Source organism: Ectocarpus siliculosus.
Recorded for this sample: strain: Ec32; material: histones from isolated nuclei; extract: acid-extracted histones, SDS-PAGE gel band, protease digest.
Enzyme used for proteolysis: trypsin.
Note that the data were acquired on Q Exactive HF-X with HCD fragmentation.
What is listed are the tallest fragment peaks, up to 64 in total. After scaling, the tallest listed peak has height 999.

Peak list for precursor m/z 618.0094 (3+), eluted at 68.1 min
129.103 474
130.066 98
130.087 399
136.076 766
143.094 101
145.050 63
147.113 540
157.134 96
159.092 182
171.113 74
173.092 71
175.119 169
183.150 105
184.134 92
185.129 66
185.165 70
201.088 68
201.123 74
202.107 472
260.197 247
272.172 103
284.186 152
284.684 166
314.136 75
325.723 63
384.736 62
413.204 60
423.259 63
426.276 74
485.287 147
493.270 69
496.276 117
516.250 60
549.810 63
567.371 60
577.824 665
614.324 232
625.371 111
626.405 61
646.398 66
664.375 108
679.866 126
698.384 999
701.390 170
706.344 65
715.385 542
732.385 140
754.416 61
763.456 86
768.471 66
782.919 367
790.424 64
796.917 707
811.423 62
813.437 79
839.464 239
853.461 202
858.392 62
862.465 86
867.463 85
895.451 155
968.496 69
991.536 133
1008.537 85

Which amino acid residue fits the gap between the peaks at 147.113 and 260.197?
The distance between the peaks is 113.084, which fits the residue mass of leucine or isoleucine (L/I), 113.084.

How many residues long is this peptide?
Peptide length = 15 residues.

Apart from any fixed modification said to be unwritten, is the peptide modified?
No, none to report.

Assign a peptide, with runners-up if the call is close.
ALRLEDMRIPYAYLK
Assignment confidence: very strong

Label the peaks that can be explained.
ion	m/z
y1-H2O	129.103
y1-NH3	130.087
immonium Y	136.076
y1	147.113
a2	157.134
b2	185.129
y2	260.197
y3	423.259
b8++	493.270
b9++	549.810
y9++	577.824
b11++	679.866
b6	698.384
b12++	715.385
y6	754.416
b13++	796.917
b14++	853.461
b8-NH3	968.496

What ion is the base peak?
m/z 698.384 is identified as b6, representing the first 6 residues (ALRLED), charge 1+.

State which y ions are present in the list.
y1, y2, y3, y6 and y9.

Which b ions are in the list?
b2, b6, b8, b9, b11, b12, b13 and b14.